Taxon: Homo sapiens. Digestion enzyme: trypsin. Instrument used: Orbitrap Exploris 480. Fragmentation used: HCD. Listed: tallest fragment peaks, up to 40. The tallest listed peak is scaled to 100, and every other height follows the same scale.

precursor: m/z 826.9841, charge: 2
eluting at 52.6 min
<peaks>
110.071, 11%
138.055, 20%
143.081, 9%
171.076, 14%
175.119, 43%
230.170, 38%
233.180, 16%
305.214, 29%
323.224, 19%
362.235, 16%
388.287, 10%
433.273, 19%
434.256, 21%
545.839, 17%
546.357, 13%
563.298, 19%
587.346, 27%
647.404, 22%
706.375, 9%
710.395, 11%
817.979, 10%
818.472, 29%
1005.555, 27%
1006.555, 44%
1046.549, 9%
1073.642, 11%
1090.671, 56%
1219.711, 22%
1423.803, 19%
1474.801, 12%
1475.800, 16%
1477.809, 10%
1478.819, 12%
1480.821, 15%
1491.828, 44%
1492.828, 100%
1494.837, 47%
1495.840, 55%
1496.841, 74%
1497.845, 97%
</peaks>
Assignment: [+304.2071]-EEPC[+57.0215]LLK[+304.2071]R
Probability correct: 95%
Formula: C60[13C]14H127N15[15N]4O20S; Share of listed intensity explained: 24%; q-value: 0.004; Measured neutral mass: 1651.954 Da; Order taken from the database: P3-L6
Peak annotations:
m/z 1090.67: y6
m/z 175.12: y1
m/z 305.21: tag ion
m/z 818.47: prec-NH3(2+)
m/z 1219.71: y7
m/z 434.26: b1
m/z 563.30: b2
m/z 545.84: y6(2+)
m/z 1073.64: y6-NH3
m/z 817.98: prec-H2O(2+)
m/z 1046.55: b6